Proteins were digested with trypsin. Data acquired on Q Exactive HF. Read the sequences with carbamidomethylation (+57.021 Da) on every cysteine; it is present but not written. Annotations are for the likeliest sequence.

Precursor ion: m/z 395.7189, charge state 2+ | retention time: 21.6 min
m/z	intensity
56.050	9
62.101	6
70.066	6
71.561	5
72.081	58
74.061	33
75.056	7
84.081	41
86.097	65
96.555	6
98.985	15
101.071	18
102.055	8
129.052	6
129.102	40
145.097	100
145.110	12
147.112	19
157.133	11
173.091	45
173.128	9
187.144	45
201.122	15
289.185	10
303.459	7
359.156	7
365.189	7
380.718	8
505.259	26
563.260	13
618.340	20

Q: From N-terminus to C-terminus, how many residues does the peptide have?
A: The peptide has 8 residues.

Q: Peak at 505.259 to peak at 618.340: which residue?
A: Subtraction gives 113.081, which matches the residue mass of leucine or isoleucine (L/I) (113.084).

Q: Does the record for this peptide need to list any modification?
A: No modification to report.

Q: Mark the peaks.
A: {"147.112": "y1+", "289.185": "y3+", "505.259": "y5+", "618.340": "y6+", "173.091": "b2+", "129.102": "y1-H2O+", "201.122": "y2-NH3+", "74.061": "a1+", "145.097": "a2+", "359.156": "internal SEAA", "84.081": "imm K-NH3", "86.097": "imm L/I", "102.055": "imm E"}

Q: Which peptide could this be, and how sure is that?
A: TALSEAAK
Probability: 99%

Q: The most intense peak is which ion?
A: m/z 145.097 corresponds to a2+, i.e. the first 2 residues (TA), charge 1+, minus CO.

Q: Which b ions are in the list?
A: b2.

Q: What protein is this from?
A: Small ribosomal subunit protein bS20 (rpsT, A0ABN3ZB09), residues 49 to 56.

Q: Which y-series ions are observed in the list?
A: y1, y3, y5 and y6.